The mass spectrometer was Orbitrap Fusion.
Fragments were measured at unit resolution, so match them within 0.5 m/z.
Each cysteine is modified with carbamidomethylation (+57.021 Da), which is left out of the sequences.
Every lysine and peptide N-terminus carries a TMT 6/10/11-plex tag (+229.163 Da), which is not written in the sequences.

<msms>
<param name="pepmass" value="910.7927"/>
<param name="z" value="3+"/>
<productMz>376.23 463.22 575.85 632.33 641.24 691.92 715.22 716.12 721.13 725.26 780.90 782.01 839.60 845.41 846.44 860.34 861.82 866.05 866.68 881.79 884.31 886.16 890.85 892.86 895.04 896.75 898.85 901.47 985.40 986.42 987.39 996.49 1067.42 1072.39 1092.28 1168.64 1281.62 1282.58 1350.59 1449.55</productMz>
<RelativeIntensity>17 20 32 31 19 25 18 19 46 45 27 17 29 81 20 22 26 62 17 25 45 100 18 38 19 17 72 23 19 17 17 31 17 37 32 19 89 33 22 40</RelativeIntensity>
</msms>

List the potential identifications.
QPLEQNQTIS[Phospho]PLSTYEESK
Confidence in the match: probable

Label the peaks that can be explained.
b9 (1281.62) | y4 (721.13) | y10++ or b10++ (725.26) | y5 (884.31) | y10 (1449.55) | y7 (1072.39) | b9-H2O++ (632.33) | b15-H2O++ (996.49) | b12-H3PO4++ (780.90) | b10-H3PO4 (1350.59) | y2 (463.22) | b9++ (641.24) | y6 (985.40) | b8 (1168.64) | y1 (376.23) | b7 (1067.42) | y13++ (896.75)

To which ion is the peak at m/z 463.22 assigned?
For m/z 463.22, the assignment is y2: the last 2 residues (SK), charge 1+.